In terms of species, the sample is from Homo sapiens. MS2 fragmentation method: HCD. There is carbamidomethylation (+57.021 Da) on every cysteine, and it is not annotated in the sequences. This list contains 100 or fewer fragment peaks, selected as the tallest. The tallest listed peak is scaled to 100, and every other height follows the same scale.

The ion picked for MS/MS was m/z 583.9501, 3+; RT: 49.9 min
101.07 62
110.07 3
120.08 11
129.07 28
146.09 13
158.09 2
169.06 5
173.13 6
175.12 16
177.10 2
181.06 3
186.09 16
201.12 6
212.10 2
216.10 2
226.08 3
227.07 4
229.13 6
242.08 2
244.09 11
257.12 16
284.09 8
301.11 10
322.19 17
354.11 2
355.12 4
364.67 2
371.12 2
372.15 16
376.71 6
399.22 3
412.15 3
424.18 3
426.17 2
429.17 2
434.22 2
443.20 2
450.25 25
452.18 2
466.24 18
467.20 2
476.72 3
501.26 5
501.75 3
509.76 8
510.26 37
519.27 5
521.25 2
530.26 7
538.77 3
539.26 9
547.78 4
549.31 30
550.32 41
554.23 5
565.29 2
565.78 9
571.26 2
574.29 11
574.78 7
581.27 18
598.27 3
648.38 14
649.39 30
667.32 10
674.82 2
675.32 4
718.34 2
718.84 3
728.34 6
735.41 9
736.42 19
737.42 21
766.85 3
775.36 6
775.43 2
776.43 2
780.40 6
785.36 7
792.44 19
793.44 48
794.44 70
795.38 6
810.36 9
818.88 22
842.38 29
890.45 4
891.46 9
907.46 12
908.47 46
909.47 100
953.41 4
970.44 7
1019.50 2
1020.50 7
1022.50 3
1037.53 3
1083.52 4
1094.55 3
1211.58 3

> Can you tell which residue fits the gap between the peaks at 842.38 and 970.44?
The step is 128.06; glutamine (Q) has residue mass 128.06 and matches it.

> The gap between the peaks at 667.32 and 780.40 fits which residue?
A difference of 113.08 is observed; it matches leucine or isoleucine (L/I), residue mass 113.08.

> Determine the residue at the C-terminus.
It is arginine (R).

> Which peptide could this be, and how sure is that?
ISNSHQLQGGFDGYAR (99%)

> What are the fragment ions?
101.07 immonium Q; 908.47 b8; 842.38 y8; 818.88 y15++; 466.24 y4; 581.27 y5; 175.12 y1; 120.08 immonium F; 667.32 b6; 810.36 y15-NH3++; 970.44 y9; 785.36 y7; 173.13 a2; 780.40 b7; 201.12 b2; 229.13 y2-NH3; 728.34 y6; 775.36 y14++; 1083.52 y10; 890.45 b8-H2O; 953.41 y9-NH3; 675.32 y12++ M+1; 1211.58 y11; 110.07 immonium H; 766.85 y14-NH3++; 1022.50 b10; 718.84 y13++ M+1; 476.72 y9-H2O++; 158.09 y1-NH3; 674.82 y12++; 718.34 y13++; 426.17 internal-SNSH; 467.20 internal-NSHQ; 364.67 y6++